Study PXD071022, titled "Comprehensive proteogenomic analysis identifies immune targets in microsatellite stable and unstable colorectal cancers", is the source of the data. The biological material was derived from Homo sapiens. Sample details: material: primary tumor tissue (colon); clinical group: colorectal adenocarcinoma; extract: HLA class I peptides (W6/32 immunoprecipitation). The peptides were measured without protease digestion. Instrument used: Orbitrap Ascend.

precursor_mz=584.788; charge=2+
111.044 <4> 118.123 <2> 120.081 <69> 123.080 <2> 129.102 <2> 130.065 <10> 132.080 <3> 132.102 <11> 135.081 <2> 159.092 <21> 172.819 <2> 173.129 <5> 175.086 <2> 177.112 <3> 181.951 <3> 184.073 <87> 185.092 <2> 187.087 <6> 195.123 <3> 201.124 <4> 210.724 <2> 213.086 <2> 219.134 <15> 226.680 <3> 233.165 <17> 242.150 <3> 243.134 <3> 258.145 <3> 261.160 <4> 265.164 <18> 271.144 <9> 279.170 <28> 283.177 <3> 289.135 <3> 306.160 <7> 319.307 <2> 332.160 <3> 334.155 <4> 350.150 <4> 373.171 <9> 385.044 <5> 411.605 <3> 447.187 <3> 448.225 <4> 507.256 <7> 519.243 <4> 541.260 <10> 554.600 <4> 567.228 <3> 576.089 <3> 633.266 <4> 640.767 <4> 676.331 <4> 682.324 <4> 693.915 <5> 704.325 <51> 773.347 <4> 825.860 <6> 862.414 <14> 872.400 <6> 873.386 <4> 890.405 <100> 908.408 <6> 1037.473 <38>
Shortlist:
- KEDPAYWFL (confidence 0.99)
PTMs: none
Formula: C58H77N11O15
Cleavages seen: 6 of 8
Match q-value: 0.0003
From protein: SURP and G-patch domain-containing protein 2 (SUGP2, Q8IX01)
Organism: Homo sapiens
Observed mass: 1167.561 Da
Fragment annotation: b7 890.41 | F immonium 120.08 | b6 704.33 | b8 1037.47 | y2 279.17 | W immonium 159.09 | a7 862.41 | y1 132.10 | b5 541.26 | b3 373.17 | internal-WF-28 306.16 | b7-18 872.40 | y2-18 261.16 | b7-17 873.39 | internal-YW 350.15 | b8^2 519.24 | a6 676.33 | internal-WF 334.16 | internal-PAY 332.16 | internal-DPAY 447.19 | b2 258.15 | internal-DP 213.09 | internal-DP-28 185.09